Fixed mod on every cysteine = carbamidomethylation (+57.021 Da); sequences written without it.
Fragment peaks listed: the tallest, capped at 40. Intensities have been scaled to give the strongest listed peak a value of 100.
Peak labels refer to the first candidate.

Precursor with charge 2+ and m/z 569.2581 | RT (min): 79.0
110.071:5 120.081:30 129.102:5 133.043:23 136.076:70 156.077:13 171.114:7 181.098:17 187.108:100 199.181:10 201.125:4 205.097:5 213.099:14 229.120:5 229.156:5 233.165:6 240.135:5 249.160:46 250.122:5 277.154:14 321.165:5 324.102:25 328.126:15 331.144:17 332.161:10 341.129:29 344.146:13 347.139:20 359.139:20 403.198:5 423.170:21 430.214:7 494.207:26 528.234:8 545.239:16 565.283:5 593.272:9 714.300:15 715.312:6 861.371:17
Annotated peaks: 187.11 [y(2) +PA], 347.14 [y(3) +C], 545.24 [y(5) +PT], 324.10 [b(2) +YC], 423.17 [b(3) +V], 494.21 [b(4) +A], 593.27 [b(5) +V], 565.28 [a(5)], 171.11 [internal VA], 331.14 [internal CVA], 341.13 [internal PTC-18], 359.14 [internal PTC], 430.21 [internal CVAV], 133.04 [Imm-C(cam)], 136.08 [Imm-Y]
Ranked matches:
1. YCVAVPTCPA	0.99
Mods: only the fixed ones | Molecular formula: C49H76N12O15S2 | Monoisotopic mass: 1136.4995 Da | Error: +1.9 ppm | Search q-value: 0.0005 | Measured neutral mass: 1136.502 Da | Peptide ends: one end was not made by the enzyme | Order not fixed by the main ion series: Y1-C2, P6-T7, P9-A10

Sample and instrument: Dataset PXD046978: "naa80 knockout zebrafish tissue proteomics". The sample is from Danio rerio. Sample conditions: material: gut; genotype: wild type. The protease used was trypsin. Run on Orbitrap Exploris 480, fragmented with HCD.